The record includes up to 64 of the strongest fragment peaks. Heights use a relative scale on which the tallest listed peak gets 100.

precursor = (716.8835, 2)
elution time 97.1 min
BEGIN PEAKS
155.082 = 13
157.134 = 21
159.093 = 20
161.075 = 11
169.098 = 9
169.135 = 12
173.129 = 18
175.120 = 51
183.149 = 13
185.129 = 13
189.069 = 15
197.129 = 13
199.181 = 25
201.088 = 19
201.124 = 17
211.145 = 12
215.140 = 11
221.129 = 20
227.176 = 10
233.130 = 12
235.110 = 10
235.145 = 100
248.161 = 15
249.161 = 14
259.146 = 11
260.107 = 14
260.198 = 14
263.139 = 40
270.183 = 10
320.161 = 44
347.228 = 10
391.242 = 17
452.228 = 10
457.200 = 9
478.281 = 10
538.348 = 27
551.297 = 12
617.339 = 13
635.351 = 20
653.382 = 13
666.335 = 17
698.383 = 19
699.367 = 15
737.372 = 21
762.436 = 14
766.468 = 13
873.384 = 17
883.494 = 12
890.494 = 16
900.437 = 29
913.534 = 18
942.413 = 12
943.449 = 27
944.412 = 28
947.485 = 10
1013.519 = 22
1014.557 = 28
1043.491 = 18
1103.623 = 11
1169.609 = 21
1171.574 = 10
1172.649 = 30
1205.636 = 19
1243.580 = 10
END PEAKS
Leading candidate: YPGTTFIDHLLR, probability 99%
Modifications: none
Elemental formula: C67H101N17O18
Theoretical neutral mass: 1431.7510 Da
Precursor error: +1.0 ppm
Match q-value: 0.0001
Species: Bombyx mori
Observed mass: 1431.752 Da
Order not shown by the fragments: G3-T4, H9-L11
Explained peaks: 175.120: y(1); 233.130: a(2); 538.348: y(4); 635.351: y(11)^2+; 653.382: y(5); 766.468: y(6); 913.534: y(7); 1014.557: y(8); 1172.649: y(10)
Further peaks fit a co-eluting peptide: YVGVLYAGMMVTK/2 at m/z 716.37, with 248.161: y(2); 263.139: b(2); 320.161: b(3); 347.228: y(3); 666.335: y(6); 737.372: y(7); 900.437: y(8); 1013.519: y(9); 1169.609: y(11)

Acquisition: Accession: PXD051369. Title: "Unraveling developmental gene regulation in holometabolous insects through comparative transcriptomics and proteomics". Organism of origin: Bombyx mori. The sample: material: whole animal; time: pupa, day 3 post-pupation; stage: pupa. Digested with trypsin. Setup: Orbitrap Exploris 480, HCD.